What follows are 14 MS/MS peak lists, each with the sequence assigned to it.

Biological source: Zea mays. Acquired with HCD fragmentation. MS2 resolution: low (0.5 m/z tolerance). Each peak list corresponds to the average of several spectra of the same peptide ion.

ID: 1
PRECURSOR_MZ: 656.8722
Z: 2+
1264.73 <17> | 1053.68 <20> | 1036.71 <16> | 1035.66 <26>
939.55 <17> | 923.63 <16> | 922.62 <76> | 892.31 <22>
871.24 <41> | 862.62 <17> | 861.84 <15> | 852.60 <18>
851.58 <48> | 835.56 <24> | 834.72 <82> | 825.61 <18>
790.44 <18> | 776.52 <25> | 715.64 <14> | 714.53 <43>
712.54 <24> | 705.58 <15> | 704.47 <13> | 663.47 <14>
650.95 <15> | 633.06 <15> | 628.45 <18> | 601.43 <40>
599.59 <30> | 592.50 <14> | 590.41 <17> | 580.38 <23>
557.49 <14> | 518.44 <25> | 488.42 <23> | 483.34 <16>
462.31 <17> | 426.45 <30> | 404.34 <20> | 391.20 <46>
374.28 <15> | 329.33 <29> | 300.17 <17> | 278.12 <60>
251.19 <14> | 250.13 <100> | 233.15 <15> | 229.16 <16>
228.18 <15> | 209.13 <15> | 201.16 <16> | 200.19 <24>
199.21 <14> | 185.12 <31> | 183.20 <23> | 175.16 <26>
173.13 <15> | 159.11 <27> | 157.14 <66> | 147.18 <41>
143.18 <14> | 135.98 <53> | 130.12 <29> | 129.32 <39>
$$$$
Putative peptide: NYIAHLLNNIK (0.99)
Elemental formula: C60H97N17O16 | Monoisotopic mass: 1311.7299 Da | Explained intensity: 47%
Marked peaks:
147.18 → y1 +K
488.42 → y4 +NNI
601.43 → y5 +L
714.53 → y6 +L
851.58 → y7 +H
426.45 → y7++
922.62 → y8 +A
1035.66 → y9 +I
278.12 → b2 +NY
391.20 → b3 +I
462.31 → b4 +A
300.17 → b5++ +H
712.54 → b6 +L
825.61 → b7 +L
939.55 → b8 +N
1053.68 → b9 +N
250.13 → a2
374.28 → y3 or b3-NH3
518.44 → y9++ or b9-H2O++
135.98 → imm(Y)
715.64 → y6 isotope
852.60 → y7 isotope
923.63 → y8 isotope
1036.71 → y9 isotope

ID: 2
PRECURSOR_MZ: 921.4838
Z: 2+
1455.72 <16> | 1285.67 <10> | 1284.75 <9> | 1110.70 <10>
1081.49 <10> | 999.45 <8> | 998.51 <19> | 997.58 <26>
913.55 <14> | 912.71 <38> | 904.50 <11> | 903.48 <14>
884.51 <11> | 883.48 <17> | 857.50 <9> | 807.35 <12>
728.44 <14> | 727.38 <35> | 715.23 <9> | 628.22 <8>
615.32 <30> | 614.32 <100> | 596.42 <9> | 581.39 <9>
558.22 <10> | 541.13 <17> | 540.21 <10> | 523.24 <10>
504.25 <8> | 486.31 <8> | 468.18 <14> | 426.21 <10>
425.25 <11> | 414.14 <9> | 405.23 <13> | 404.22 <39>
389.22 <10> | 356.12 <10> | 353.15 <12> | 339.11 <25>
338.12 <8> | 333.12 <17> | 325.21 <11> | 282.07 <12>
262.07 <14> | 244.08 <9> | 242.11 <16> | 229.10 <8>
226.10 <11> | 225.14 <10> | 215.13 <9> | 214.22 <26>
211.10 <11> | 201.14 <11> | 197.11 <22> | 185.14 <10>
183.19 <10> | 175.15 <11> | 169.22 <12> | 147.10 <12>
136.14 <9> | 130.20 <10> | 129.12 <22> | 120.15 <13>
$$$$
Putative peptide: QLNSDSSLNGVLPIAADK (0.99)
Elemental formula: C78H132N22O29 | Monoisotopic mass: 1840.9531 Da | Explained intensity: 62%
Marked peaks:
147.10 → y1 +K
262.07 → y2 +D
333.12 → y3 +A
404.22 → y4 +A
614.32 → y6 +PI
727.38 → y7 +L
883.48 → y9 +GV
997.58 → y10 +N
1110.70 → y11 +L
1284.75 → y13 +SS
857.50 → y17++
242.11 → b2 +QL
356.12 → b3 +N
558.22 → b5 +SD
129.12 → y1-H2O
244.08 → y2-H2O
225.14 → b2-NH3
338.12 → b3-H2O
339.11 → b3-NH3
425.25 → b4-H2O
540.21 → b5-H2O
541.13 → b5-NH3
628.22 → b6-NH3
715.23 → b7-NH3
214.22 → a2
912.71 → parent-H2O++
405.23 → y4 isotope
615.32 → y6 isotope
728.44 → y7 isotope
884.51 → y9 isotope
998.51 → y10 isotope

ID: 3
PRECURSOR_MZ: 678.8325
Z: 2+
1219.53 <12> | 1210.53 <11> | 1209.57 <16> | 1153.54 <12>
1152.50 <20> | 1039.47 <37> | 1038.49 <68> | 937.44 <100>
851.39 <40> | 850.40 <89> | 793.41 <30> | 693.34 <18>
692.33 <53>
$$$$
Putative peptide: M(ox)GNTSGTGVLFTR (0.99)
Elemental formula: C56H93N17O20S | Monoisotopic mass: 1355.6503 Da | Explained intensity: 98%
Marked peaks:
692.33 → y6
793.41 → y7 +T
850.40 → y8 +G
937.44 → y9 +S
1038.49 → y10 +T
1152.50 → y11 +N
1209.57 → y12 +G
693.34 → y6 isotope
851.39 → y8 isotope
1039.47 → y10 isotope
1153.54 → y11 isotope
1210.53 → y12 isotope

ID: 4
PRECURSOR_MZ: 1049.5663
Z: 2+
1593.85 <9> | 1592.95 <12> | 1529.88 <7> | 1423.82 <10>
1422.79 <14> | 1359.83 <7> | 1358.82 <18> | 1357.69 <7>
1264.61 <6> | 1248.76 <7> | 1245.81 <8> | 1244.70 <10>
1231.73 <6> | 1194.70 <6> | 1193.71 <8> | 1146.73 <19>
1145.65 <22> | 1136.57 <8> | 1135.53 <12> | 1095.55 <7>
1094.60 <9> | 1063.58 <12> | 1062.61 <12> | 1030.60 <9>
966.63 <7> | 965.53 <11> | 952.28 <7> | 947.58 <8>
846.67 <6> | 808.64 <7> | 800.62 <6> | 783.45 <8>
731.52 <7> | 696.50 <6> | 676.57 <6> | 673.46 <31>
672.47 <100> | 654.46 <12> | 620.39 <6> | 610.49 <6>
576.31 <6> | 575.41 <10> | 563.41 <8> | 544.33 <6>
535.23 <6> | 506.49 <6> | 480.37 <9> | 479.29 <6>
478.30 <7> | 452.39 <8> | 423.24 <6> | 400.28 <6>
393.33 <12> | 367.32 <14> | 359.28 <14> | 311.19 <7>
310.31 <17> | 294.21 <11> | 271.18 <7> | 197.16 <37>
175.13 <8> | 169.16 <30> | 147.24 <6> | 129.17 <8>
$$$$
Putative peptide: PVPVIGLGTAVM(ox)FQPPETTK (0.99)
Elemental formula: C96H156N22O28S | Monoisotopic mass: 2097.1180 Da | Explained intensity: 53%
Marked peaks:
147.24 → y1 +K
478.30 → y4 +ETT
575.41 → y5 +P
672.47 → y6 +P
800.62 → y7 +Q
947.58 → y8 +F
1094.60 → y9 +M(ox)
1193.71 → y10 +V
1264.61 → y11 +A
1422.79 → y13 +GT
1592.95 → y15 +GL
197.16 → b2 +PV
294.21 → b3 +P
393.33 → b4 +V
506.49 → b5 +I
563.41 → b6 +G
676.57 → b7 +L
129.17 → y1-H2O
654.46 → y6-H2O
783.45 → y7-NH3
169.16 → a2
673.46 → y6 isotope
1095.55 → y9 isotope
1194.70 → y10 isotope
1423.82 → y13 isotope
1593.85 → y15 isotope

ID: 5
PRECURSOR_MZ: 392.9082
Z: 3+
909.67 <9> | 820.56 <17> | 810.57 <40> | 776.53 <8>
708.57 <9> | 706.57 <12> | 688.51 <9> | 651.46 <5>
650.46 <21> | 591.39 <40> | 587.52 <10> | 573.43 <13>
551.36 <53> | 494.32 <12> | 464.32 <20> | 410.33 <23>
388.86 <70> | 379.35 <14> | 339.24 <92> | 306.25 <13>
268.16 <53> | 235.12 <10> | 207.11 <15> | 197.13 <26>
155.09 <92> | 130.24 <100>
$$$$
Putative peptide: PGLVSHNVLLK (0.98)
Elemental formula: C54H93N15O14 | Monoisotopic mass: 1175.7026 Da | Explained intensity: 44%
Marked peaks:
810.57 → y7
909.67 → y8 +V
155.09 → b2 +PG
268.16 → b3 +L
591.39 → b6 +VSH
573.43 → b6-H2O
339.24 → a4
776.53 → a8

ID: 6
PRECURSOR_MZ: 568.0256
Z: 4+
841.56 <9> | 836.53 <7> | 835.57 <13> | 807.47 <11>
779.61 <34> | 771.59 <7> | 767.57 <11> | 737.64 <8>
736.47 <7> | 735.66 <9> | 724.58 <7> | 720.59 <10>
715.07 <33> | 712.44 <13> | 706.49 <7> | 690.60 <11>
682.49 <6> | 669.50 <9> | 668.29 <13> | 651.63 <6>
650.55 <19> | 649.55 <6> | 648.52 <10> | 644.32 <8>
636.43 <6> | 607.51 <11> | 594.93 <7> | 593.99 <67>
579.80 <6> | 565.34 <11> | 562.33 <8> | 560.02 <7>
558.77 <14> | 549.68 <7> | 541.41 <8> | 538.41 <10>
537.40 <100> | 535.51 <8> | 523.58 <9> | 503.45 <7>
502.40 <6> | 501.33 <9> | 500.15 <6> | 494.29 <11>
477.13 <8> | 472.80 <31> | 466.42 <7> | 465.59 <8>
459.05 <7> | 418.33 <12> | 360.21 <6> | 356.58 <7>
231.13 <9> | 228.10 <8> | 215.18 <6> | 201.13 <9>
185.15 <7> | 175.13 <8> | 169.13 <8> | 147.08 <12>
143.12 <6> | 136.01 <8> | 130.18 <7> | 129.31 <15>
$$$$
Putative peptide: RATGEEYHELLEEFM(ox)TAVK (0.99)
Elemental formula: C99H153N25O34S | Monoisotopic mass: 2268.0732 Da | Explained intensity: 47%
Marked peaks:
147.08 → y1 +K
418.33 → y4 +TAV
565.34 → y5 +M(ox)
712.44 → y6 +F
841.56 → y7 +E
644.32 → b6
807.47 → b7 +Y
472.80 → b8++ +H
537.40 → b9++ +E
593.99 → b10++ +L
650.55 → b11++ +L
715.07 → b12++ +E
779.61 → b13++ +E
136.01 → imm(Y)

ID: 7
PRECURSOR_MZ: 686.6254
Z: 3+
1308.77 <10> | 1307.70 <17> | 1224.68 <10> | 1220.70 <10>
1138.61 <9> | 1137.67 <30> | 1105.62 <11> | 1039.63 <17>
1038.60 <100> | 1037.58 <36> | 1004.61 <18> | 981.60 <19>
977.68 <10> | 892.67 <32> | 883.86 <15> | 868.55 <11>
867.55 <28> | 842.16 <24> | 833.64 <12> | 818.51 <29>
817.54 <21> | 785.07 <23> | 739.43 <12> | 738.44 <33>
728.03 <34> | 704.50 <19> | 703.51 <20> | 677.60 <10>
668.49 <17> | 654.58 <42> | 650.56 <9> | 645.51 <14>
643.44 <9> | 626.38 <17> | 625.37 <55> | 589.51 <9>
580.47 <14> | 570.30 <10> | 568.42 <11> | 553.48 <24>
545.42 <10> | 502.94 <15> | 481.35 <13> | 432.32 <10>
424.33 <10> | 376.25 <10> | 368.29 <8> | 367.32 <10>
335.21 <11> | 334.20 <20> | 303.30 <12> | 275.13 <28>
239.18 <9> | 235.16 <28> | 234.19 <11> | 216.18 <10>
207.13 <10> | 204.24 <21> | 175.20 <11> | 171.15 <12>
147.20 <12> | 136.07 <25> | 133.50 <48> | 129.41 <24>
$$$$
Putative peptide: NC(cam)TNNFSDTHEIGSGGYGK (0.99)
Elemental formula: C84H124N26O33S | Monoisotopic mass: 2056.8545 Da | Explained intensity: 46%
Marked peaks:
147.20 → y1 +K
204.24 → y2 +G
367.32 → y3 +Y
424.33 → y4 +G
481.35 → y5 +G
568.42 → y6 +S
625.37 → y7 +G
738.44 → y8 +I
867.55 → y9 +E
1004.61 → y10 +H
502.94 → y10++
1105.62 → y11 +T
553.48 → y11++
1220.70 → y12 +D
1307.70 → y13 +S
654.58 → y13++
728.03 → y14++ +F
785.07 → y15++ +N
842.16 → y16++ +N
892.67 → y17++ +T
275.13 → b2 +NC(cam)
376.25 → b3 +T
645.51 → y13-H2O++
136.07 → imm(Y)
626.38 → y7 isotope
739.43 → y8 isotope
868.55 → y9 isotope
1308.77 → y13 isotope

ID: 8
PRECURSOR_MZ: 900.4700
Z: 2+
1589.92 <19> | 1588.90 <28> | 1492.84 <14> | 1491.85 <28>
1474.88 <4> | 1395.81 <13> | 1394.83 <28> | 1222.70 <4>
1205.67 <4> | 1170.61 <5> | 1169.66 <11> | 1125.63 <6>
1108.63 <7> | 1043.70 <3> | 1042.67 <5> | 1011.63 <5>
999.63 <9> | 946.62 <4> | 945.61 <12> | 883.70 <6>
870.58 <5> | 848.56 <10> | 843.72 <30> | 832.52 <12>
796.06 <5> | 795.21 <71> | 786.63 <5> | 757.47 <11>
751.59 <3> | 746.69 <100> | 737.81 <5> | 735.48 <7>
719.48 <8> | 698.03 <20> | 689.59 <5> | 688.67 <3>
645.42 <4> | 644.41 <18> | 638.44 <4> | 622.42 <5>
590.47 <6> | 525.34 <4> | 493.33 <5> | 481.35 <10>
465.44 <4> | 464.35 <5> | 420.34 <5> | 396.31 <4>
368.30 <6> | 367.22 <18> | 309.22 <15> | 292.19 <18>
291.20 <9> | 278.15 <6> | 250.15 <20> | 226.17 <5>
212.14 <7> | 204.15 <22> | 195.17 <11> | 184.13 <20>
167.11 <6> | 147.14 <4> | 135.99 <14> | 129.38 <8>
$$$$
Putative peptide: NPPPPQGIEIIYNYGK (0.99)
Elemental formula: C84H126N20O24 | Monoisotopic mass: 1798.9254 Da | Explained intensity: 75%
Marked peaks:
147.14 → y1 +K
204.15 → y2 +G
367.22 → y3 +Y
481.35 → y4 +N
644.41 → y5 +Y
757.47 → y6 +I
870.58 → y7 +I
999.63 → y8 +E
1169.66 → y10 +GI
1394.83 → y12 +PQ
698.03 → y12++
1491.85 → y13 +P
746.69 → y13++
1588.90 → y14 +P
795.21 → y14++
843.72 → y15++ +P
212.14 → b2 +NP
309.22 → b3 +P
464.35 → y4-NH3
1474.88 → y13-NH3
195.17 → b2-NH3
291.20 → b3-H2O
292.19 → b3-NH3
184.13 → a2
135.99 → imm(Y)
368.30 → y3 isotope
645.42 → y5 isotope
1170.61 → y10 isotope
1395.81 → y12 isotope
1492.84 → y13 isotope
1589.92 → y14 isotope

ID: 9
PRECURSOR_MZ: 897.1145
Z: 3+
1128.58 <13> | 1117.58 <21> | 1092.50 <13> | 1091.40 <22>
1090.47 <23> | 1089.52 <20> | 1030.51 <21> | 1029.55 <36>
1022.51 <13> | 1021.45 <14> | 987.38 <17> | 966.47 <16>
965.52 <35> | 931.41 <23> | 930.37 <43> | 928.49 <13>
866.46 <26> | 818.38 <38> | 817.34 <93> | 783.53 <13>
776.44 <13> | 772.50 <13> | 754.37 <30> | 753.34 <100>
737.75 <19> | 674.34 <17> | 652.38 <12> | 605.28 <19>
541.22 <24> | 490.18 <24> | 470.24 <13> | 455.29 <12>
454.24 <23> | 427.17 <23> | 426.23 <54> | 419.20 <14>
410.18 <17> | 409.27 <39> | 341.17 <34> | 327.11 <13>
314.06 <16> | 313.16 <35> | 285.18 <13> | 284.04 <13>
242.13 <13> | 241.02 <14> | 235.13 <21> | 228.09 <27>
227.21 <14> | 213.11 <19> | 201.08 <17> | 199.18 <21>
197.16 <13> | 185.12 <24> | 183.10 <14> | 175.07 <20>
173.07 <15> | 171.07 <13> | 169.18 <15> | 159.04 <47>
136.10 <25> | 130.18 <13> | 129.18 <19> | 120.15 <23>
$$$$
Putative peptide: LGGLIGYDNTLWNGSVVLPDDAPM(ox)R (0.99)
Elemental formula: C119H185N31O38S | Monoisotopic mass: 2688.3218 Da | Explained intensity: 51%
Marked peaks:
175.07 → y1 +R
419.20 → y3 +PM(ox)
490.18 → y4 +A
605.28 → y5 +D
817.34 → y7 +PD
409.27 → y7++
930.37 → y8 +L
1029.55 → y9 +V
1128.58 → y10 +V
1090.47 → y19++
171.07 → b2 +LG
228.09 → b3 +G
341.17 → b4 +L
454.24 → b5 +I
674.34 → b7 +GY
1117.58 → b11
652.38 → b12++ +W
737.75 → b14++ +NG
772.50 → b15-H2O++
313.16 → a4
426.23 → a5
1089.52 → a11
136.10 → imm(Y)
159.04 → imm(W)
818.38 → y7 isotope
931.41 → y8 isotope
1030.51 → y9 isotope

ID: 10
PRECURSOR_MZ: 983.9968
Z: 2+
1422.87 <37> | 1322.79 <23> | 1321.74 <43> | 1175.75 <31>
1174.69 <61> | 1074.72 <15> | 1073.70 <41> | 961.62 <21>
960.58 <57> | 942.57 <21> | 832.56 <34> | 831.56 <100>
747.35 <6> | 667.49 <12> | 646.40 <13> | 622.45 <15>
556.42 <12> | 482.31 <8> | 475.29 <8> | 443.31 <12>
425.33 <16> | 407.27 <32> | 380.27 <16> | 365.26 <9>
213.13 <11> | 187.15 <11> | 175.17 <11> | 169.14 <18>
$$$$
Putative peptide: MVEGQTFTIEPILTMEK (0.90)
Elemental formula: C87H143N19O28S2 | Monoisotopic mass: 1965.9791 Da | Explained intensity: 78%
Marked peaks:
407.27 → y3 +MEK
831.56 → y7
960.58 → y8 +E
1073.70 → y9 +I
1174.69 → y10 +T
1321.74 → y11 +F
1422.87 → y12 +T
646.40 → b6
942.57 → y8-H2O
213.13 → b2-H2O
832.56 → y7 isotope
961.62 → y8 isotope
1074.72 → y9 isotope
1175.75 → y10 isotope
1322.79 → y11 isotope

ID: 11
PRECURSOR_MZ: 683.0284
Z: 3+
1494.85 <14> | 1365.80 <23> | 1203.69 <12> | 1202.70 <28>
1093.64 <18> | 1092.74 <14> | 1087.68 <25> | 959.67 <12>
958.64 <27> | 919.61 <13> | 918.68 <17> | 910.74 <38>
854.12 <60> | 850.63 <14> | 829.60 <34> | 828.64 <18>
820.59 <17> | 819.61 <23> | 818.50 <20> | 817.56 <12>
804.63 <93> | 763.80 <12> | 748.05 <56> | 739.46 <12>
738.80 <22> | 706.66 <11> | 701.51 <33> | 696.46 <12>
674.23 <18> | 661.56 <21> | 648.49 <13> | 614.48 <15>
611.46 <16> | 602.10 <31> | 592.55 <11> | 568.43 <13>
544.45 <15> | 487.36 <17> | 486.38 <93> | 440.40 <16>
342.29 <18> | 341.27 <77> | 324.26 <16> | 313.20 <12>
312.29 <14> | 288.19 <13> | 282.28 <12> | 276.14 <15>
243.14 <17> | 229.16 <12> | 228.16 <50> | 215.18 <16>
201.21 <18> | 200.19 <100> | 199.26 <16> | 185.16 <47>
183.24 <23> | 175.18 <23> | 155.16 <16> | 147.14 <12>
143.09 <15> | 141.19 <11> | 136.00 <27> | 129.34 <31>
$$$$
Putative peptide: NLLVLEYDEEQSKPITR (0.99)
Elemental formula: C90H147N23O31 | Monoisotopic mass: 2046.0633 Da | Explained intensity: 59%
Marked peaks:
175.18 → y1 +R
276.14 → y2 +T
486.38 → y4 +PI
614.48 → y5 +K
701.51 → y6 +S
829.60 → y7 +Q
958.64 → y8 +E
1087.68 → y9 +E
544.45 → y9++
1202.70 → y10 +D
602.10 → y10++
1365.80 → y11 +Y
1494.85 → y12 +E
748.05 → y12++
804.63 → y13++ +L
854.12 → y14++ +V
910.74 → y15++ +L
228.16 → b2 +NL
341.27 → b3 +L
440.40 → b4 +V
324.26 → b3-NH3
200.19 → a2
817.56 → a7
487.36 → y4 isotope
959.67 → y8 isotope
1203.69 → y10 isotope

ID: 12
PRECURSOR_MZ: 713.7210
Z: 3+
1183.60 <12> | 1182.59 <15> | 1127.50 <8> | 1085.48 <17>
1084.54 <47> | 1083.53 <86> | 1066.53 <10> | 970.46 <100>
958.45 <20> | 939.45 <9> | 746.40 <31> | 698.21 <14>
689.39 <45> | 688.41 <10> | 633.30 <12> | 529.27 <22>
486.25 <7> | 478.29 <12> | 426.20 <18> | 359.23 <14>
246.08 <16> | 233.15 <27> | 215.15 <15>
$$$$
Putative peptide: PFFLLAGPNVIESEEHVLK (0.90)
Elemental formula: C101H155N23O28 | Monoisotopic mass: 2138.1412 Da | Explained intensity: 72%
Marked peaks:
359.23 → y3 +VLK
970.46 → y8
1083.53 → y9 +I
1182.59 → y10 +V
689.39 → b6
746.40 → b7 +G
529.27 → b10++ +PNV
478.29 → y4-H2O
1066.53 → y9-NH3
688.41 → y12-H2O++
1084.54 → y9 isotope
1183.60 → y10 isotope

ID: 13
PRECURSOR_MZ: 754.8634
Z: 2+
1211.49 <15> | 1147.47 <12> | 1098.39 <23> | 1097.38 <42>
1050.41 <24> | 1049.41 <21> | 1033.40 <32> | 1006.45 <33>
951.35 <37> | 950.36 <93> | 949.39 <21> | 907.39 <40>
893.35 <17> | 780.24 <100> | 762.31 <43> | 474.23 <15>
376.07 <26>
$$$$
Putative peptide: NLALM(ox)GISC(cam)SQNGK (0.90)
Elemental formula: C60H105N19O22S2 | Monoisotopic mass: 1507.7123 Da | Explained intensity: 53%
Marked peaks:
780.24 → y7
893.35 → y8 +I
950.36 → y9 +G
1097.38 → y10 +M(ox)
951.35 → y9 isotope
1098.39 → y10 isotope

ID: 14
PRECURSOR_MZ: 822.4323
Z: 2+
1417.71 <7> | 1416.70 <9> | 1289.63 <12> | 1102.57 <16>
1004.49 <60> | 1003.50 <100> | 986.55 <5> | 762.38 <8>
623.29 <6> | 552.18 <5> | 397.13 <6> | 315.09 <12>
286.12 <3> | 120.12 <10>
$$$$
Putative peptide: QVQGEVPGSPIFVMR (0.90)
Elemental formula: C73H118N20O21S | Monoisotopic mass: 1642.8501 Da | Explained intensity: 87%
Marked peaks:
552.18 → y4
762.38 → y6 +PI
1003.50 → y9 +PGS
1102.57 → y10 +V
1416.70 → y13 +QGE
986.55 → y9-NH3
623.29 → b6-H2O
120.12 → imm(F)
1004.49 → y9 isotope
1417.71 → y13 isotope